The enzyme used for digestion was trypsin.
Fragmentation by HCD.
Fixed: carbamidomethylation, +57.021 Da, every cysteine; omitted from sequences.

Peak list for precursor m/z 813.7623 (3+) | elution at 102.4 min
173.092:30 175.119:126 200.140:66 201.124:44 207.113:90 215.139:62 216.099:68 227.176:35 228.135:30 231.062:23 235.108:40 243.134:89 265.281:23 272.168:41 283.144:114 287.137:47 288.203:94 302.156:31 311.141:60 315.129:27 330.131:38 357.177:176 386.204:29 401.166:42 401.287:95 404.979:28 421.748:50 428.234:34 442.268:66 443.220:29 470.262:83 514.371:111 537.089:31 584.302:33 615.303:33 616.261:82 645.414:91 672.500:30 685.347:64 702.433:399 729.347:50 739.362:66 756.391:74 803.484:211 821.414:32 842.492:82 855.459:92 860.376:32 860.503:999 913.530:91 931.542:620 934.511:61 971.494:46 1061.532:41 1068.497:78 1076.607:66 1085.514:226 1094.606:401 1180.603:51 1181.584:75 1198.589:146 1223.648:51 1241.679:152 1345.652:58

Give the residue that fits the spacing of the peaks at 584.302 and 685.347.
The two peaks differ by 101.045; this matches threonine (T), residue mass 101.048.

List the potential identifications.
#1 LENINTAVDDIFYAGTGMLLLR - 99%

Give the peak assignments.
173.092 = int. TA; 175.119 = y1; 200.140 = int. NI-CO; 207.113 = int. YA-CO; 215.139 = a2; 216.099 = int. NT; 227.176 = int. LL; 228.135 = int. NI; 231.062 = int. DD; 235.108 = int. YA; 243.134 = b2; 283.144 = int. FY-CO; 287.137 = int. NTA; 288.203 = y2; 302.156 = int. GML; 311.141 = int. FY; 330.131 = int. VDD; 357.177 = b3; 386.204 = int. NTAV; 401.166 = int. AVDD; 401.287 = y3; 421.748 = y8-H2O 2+; 442.268 = a4; 470.262 = b4; 514.371 = y4; 584.302 = b5; 645.414 = y5; 685.347 = b6; 702.433 = y6; 739.362 = b7-NH3; 756.391 = b7; 803.484 = y7; 842.492 = y8-H2O; 855.459 = b8; 860.503 = y8; 913.530 = y9-H2O; 931.542 = y9; 1068.497 = b10-NH3; 1085.514 = b10; 1094.606 = y10; 1198.589 = b11; 1241.679 = y11; 1345.652 = b12

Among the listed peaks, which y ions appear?
y1, y2, y3, y4, y5, y6, y7, y8, y9, y10 and y11.

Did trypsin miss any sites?
None present.

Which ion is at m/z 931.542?
What appears at m/z 931.542 is y9, namely the last 9 residues (AGTGMLLLR), charge 1+.